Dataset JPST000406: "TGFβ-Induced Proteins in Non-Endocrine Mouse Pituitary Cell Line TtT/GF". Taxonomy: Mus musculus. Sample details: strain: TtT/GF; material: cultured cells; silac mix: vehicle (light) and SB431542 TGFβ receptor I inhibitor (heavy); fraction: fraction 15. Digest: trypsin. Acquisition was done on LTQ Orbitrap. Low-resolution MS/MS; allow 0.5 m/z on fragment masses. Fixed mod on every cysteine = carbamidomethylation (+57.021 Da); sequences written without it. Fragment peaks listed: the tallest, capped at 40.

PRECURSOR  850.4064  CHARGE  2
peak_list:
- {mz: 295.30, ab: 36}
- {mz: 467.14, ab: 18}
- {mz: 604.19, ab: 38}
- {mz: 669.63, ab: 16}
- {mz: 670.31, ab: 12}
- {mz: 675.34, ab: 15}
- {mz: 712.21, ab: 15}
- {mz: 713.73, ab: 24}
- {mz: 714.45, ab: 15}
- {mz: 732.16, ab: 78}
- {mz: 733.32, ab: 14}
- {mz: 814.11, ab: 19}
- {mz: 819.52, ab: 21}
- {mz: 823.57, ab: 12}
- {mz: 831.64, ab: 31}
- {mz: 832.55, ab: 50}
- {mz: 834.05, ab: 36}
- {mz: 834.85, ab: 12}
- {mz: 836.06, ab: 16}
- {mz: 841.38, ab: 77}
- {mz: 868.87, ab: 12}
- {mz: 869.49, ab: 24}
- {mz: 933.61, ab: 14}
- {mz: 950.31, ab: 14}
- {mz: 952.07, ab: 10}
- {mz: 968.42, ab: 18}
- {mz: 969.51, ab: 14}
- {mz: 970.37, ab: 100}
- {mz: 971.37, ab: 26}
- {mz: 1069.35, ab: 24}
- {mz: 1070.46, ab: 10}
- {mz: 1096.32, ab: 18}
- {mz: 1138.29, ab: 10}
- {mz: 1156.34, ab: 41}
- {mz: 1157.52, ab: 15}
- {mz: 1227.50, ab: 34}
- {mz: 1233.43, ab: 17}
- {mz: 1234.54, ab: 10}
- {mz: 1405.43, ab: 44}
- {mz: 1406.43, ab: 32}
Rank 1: SWAQASVTHGAHGDGGR[Label:13C(6)], probability 0.99
Modified residues: a heavy SILAC label on R17
Bonds covered: 11 of 16
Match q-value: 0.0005
Protein: Protein PRRC2A (Prrc2a, Q7TSC1)
Location: 141-157
Observed mass: 1698.798 Da
Fragment assignments:
y3: 295.30
y5: 467.14
y6: 604.19
y7: 675.34
b7-H2O: 712.21
y15(2+): 713.73
y8: 732.16
y8 13C: 733.32
prec-H2O(2+): 841.38
y9: 869.49
b9-H2O: 950.31
b9: 968.42
b9 13C: 969.51
y10: 970.37
y10 13C: 971.37
y11: 1069.35
y11 13C: 1070.46
b11: 1096.32
y12: 1156.34
y12 13C: 1157.52
y13: 1227.50
b12: 1233.43
b12 13C: 1234.54
b14: 1405.43
b14 13C: 1406.43